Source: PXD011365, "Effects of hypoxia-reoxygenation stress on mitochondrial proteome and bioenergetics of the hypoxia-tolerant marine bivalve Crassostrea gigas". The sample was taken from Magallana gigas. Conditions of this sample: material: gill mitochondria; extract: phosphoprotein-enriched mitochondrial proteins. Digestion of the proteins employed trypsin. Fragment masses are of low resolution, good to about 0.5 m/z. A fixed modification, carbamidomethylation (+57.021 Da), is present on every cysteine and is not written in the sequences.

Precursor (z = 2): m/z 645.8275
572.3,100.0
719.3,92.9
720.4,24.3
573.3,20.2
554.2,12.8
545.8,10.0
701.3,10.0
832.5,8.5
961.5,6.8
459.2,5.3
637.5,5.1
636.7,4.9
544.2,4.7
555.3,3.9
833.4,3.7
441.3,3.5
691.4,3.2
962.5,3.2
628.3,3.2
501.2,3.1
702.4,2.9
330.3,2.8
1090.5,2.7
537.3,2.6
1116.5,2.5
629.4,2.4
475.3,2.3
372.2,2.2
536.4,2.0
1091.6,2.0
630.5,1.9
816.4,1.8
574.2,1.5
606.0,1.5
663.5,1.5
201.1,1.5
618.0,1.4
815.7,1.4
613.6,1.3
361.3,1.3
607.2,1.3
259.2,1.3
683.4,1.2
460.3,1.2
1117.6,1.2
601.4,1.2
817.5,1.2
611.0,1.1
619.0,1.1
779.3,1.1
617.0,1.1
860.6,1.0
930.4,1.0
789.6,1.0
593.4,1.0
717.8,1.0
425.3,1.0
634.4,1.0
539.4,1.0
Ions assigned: y3 +NWR (475.3); y5 +FP (719.3); y6 +L (832.5); y7 +E (961.5); y8 +E (1090.5); y8 2+ (545.8); b3 +SLE (330.3); b4 +E (459.2); b9 (1116.5); b4-H2O (441.3); b6-H2O (701.3); a5 (544.2); a6 (691.4); b5-H2O or y4-H2O (554.2); y4 or b5 (572.3); prec-H2O 2+ (636.7); b4 13C (460.3); y5 13C (720.4); y6 13C (833.4); y7 13C (962.5); y8 13C (1091.6); b9 13C (1117.6)
Interpretation: SLEELFPNWR
Confidence in the match: 0.99
PTMs: none
Molecular formula: C60H87N15O17
Monoisotopic mass: 1289.6404 Da
Explained intensity: 79%
Cleavages seen: 6 of 9
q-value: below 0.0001
Order taken from the database: S1-L2, F6-P7, N8-W9